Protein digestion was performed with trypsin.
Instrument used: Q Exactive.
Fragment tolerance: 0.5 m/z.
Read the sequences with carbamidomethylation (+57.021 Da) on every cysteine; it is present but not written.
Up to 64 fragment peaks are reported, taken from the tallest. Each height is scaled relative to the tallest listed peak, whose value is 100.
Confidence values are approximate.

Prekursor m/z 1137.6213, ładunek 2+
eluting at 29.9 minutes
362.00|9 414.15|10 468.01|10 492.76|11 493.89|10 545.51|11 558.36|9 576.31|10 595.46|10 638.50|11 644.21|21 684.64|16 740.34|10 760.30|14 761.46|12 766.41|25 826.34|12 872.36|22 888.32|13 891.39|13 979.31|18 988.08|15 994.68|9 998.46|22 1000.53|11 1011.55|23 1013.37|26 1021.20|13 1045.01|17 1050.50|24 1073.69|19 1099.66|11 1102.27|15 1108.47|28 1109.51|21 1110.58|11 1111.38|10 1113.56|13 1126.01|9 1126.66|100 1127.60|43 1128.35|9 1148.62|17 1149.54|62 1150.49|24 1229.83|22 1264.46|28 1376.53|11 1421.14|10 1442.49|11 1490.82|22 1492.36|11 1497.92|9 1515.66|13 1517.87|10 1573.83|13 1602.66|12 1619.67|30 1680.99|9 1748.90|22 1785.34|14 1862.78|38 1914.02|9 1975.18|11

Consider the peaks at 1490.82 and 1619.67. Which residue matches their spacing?
Gap 128.85: glutamate (E), residue mass 129.04.

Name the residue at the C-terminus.
Lysine (K)

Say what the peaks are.
ion	m/z
b4+	414.15
y5-H2O+	558.36
y5+	576.31
b6-NH3+	638.50
y7+	760.30
b7-H2O+	766.41
b9-NH3+	994.68
b9+	1011.55
b18++	1021.20
y18++	1045.01
y19++	1073.69
b10+	1126.66
b10+ M+1	1127.60
y10+	1148.62
y13+	1490.82
y14+	1619.67

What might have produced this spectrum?
KGDIIKENLDPYQAITIQSK
Estimated probability: 0.99

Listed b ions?
b4, b9, b10 and b18.

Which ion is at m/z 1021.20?
m/z 1021.20 is due to b18++, that is, the first 18 residues (KGDIIKENLDPYQAITIQ), charge 2+.

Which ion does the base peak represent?
You are looking at b10+ at m/z 1126.66, which corresponds to the first 10 residues (KGDIIKENLD), charge 1+.